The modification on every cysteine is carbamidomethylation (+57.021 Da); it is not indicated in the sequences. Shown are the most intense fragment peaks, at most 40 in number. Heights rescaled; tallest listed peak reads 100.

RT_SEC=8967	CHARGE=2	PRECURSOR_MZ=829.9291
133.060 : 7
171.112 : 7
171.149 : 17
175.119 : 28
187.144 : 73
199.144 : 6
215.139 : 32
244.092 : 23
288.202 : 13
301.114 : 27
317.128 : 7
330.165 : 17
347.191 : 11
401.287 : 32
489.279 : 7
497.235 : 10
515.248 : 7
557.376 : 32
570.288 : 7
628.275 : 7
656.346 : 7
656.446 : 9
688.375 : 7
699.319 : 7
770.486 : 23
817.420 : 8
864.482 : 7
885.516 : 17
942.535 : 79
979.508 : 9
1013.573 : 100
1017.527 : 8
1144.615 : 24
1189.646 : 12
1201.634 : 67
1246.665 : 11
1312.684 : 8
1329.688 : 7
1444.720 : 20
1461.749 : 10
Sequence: TLDQGMAGDNVGVLLR (prob. 0.99)
PTMs: none; Calculated mass: 1657.8458 Da; Precursor mass error: -1.3 ppm; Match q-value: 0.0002
Assignments:
175.119: y1
288.202: y2
401.287: y3
557.376: y5
656.446: y6
770.486: y7
885.516: y8
942.535: y9
1013.573: y10
1144.615: y11
1201.634: y12
1329.688: y13
1444.720: y14
215.139: b2
330.165: b3
515.248: b5
656.346: y13-H2O++
497.235: b5-H2O
628.275: b6-H2O
699.319: b7-H2O
187.144: a2
244.092: internal-DQ
301.114: internal-DQG
317.128: internal-QGM

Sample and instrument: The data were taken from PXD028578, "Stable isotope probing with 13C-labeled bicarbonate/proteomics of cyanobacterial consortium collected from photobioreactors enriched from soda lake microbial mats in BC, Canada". Organism(s): Phormidium sp. OSCR. Sample conditions: material: cell pellet; treatment: 13C-bicarbonate (2% 13C); setting: stirred photobioreactor, 16:8 h light:dark. The peptides result from digestion with trypsin. Peptides were fragmented with HCD and the spectra were recorded on Q Exactive.